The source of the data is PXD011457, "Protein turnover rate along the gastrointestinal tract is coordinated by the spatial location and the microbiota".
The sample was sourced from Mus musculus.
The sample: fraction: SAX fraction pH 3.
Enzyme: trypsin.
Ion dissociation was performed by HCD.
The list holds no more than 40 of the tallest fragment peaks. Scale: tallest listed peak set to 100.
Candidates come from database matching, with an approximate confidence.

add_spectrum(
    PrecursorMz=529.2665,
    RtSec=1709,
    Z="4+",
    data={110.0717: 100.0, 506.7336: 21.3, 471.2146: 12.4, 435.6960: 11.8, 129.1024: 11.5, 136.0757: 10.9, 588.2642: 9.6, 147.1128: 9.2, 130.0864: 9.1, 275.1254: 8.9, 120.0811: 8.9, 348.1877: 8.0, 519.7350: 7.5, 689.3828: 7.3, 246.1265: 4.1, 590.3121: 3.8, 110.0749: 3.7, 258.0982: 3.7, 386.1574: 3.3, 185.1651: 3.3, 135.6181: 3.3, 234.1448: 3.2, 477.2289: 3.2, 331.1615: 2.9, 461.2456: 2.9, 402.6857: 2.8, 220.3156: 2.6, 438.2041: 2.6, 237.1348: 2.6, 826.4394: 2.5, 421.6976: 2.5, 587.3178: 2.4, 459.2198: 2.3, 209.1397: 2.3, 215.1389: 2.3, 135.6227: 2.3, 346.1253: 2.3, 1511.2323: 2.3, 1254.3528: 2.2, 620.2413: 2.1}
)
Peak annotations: 110.0717: imm H; 506.7336: b9^2; 471.2146: b8^2; 435.6960: b7^2; 129.1024: y1-H2O; 136.0757: imm Y; 588.2642: b10^2; 147.1128: y1; 130.0864: y1-NH3; 275.1254: b2; 348.1877: y3; 689.3828: y6; 590.3121: y5; 386.1574: b3-H2O; 234.1448: y2; 477.2289: y4; 331.1615: y3-NH3; 461.2456: y12^3; 237.1348: internal HV; 826.4394: y7; 587.3178: y10^2; 459.2198: y4-H2O; 209.1397: internal HV-CO; 346.1253: internal EES; 620.2413: b5
Interpretation: HHEESIHAAYIHVIENSK
Estimated confidence: 99%
Modified residues: none
Molecular formula: C93H140N28O29
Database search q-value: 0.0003
Species: Mus musculus